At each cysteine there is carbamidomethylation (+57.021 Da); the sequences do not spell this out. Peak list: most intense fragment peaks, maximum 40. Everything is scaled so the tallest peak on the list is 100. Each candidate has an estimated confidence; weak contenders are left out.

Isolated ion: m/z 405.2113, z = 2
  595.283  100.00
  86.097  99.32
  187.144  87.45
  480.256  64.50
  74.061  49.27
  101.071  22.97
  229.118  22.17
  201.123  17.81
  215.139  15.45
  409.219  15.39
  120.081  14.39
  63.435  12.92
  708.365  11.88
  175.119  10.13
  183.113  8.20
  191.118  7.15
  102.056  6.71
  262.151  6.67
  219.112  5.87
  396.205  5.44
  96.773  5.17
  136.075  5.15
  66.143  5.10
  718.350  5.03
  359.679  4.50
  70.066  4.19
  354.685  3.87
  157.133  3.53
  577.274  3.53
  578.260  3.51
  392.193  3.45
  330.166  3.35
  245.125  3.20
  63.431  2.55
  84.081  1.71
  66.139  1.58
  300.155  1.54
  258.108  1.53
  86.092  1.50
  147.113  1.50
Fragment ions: y1 175.12; y3 409.22; y5 595.28; y6 708.37; y6^2 354.69; b2 215.14; y3-NH3 392.19; y5-H2O 577.27; y5-NH3 578.26; a1 74.06; a2 187.14; prec-H2O^2 396.21; internal ADA 258.11; internal LAD 300.16; imm(L/I) 86.10; imm(Y) 136.08
Possible identities: {"TLADAYR": "60%", "TLDAAYR": "20%"}
The order of two neighbouring residues is in doubt.
Neutral mass: 808.408 Da

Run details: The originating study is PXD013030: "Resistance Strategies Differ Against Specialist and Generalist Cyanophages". Sample details: organism: Synechococcus; treatment: cyanophage infection. enzyme=trypsin. Spectra from Q Exactive, fragmentation method HCD.